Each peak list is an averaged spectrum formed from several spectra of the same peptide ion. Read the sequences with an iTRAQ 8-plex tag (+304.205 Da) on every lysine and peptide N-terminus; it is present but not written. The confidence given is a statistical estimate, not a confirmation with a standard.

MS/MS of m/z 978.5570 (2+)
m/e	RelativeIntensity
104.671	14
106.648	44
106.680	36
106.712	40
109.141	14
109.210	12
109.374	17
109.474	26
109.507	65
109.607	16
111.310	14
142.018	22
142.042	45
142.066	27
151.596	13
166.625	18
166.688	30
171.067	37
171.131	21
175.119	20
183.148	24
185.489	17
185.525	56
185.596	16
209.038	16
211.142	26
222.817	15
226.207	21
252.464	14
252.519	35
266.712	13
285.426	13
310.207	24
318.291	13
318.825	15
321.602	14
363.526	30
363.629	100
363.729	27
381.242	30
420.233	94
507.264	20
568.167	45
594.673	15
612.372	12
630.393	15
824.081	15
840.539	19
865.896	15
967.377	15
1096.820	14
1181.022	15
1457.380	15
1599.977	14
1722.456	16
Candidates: {"DSPTSQPVPIVALATR": "90%"}
Monoisotopic mass: 1955.0994 Da
Intensity explained: 13%
Source protein: Polyadenylate-binding protein 8 (PAB8, Q9FXA2)
Location: 565-580
Protein's organism: Arabidopsis thaliana
Order not fixed by the main ion series: P3-V8, P9-I10, V11-T15
Fragment assignments:
  420.233 b1
  507.264 b2
  175.119 y1
  840.539 y8
  630.393 y6
  612.372 y6-H2O

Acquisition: In terms of species, the sample is from Arabidopsis thaliana. Fragmentation mode: HCD.